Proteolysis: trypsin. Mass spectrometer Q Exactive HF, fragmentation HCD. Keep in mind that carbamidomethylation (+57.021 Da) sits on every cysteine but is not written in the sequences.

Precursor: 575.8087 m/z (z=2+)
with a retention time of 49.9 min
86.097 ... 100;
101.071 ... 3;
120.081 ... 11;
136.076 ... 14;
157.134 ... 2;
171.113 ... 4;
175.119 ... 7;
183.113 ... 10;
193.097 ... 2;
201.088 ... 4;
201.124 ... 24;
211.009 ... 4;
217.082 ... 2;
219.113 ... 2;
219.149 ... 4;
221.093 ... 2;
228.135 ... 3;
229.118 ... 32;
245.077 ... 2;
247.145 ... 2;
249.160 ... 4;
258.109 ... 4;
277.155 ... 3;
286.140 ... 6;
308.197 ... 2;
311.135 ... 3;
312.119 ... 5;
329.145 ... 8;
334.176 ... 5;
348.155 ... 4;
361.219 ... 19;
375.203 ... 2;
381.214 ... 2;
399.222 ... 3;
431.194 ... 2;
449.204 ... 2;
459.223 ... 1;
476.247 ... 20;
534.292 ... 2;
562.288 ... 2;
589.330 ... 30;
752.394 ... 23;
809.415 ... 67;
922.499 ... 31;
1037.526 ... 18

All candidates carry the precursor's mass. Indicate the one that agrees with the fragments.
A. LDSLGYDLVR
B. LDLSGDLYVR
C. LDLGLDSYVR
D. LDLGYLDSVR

D, LDLGYLDSVR.

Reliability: 0.99
Assigned peaks:
86.10  imm(L/I)
136.08  imm(Y)
171.11  internal LG
175.12  y1
193.10  internal GY-CO
201.12  a2
221.09  internal GY
229.12  b2
249.16  internal YL-CO
277.16  internal YL
286.14  internal DLG
334.18  internal LGY
361.22  y3
381.21  b4-H2O
399.22  b4
449.20  internal DLGY
459.22  y4-NH3
476.25  y4
534.29  a5
562.29  b5
589.33  y5
752.39  y6
809.42  y7
922.50  y8
1037.53  y9